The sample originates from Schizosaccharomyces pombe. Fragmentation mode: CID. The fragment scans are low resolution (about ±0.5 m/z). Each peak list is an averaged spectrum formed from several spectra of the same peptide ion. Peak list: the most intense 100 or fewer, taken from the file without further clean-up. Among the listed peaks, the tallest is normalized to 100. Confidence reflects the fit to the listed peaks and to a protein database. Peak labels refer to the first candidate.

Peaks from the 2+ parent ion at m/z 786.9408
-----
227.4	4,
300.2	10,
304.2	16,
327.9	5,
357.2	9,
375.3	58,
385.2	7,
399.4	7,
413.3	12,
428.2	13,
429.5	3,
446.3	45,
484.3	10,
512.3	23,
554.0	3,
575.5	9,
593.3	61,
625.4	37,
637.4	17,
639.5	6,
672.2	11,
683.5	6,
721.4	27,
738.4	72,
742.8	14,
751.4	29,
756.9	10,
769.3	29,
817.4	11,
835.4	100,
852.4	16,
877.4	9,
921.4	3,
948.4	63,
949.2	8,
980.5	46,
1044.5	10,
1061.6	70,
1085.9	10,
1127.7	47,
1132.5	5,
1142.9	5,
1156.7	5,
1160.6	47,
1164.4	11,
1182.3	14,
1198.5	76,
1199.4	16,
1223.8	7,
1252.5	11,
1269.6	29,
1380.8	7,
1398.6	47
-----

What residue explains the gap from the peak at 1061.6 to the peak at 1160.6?
That is a gap of 99.0, so it matches valine (V) (residue mass 99.1).

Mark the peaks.
b3+	300.2
y2+	304.2
y3-H2O+	357.2
y3+	375.3
a4+	385.2
b4+	413.3
y4-H2O+	428.2
y4+	446.3
a5+	484.3
b5+	512.3
y5+	593.3
b6+	625.4
y11++	637.4
y6+	721.4
b7+	738.4
y7-H2O+	817.4
y7+	835.4
b8+	852.4
y8+	948.4
b9+	980.5
y9-NH3+	1044.5
y9+	1061.6
b10+	1127.7
y10+	1160.6
b11+	1198.5
b11+ M+1	1199.4
b12+	1269.6
b13-H2O+	1380.8
b13+	1398.6

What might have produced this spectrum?
DIAIVLINQFAAER
Probability: 0.99

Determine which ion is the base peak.
What appears at m/z 835.4 is y7+, namely the last 7 residues (NQFAAER), charge 1+.

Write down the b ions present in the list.
b3, b4, b5, b6, b7, b8, b9, b10, b11, b12 and b13.

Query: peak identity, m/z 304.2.
Assignment for m/z 304.2: y2+, i.e. the last 2 residues (ER), charge 1+.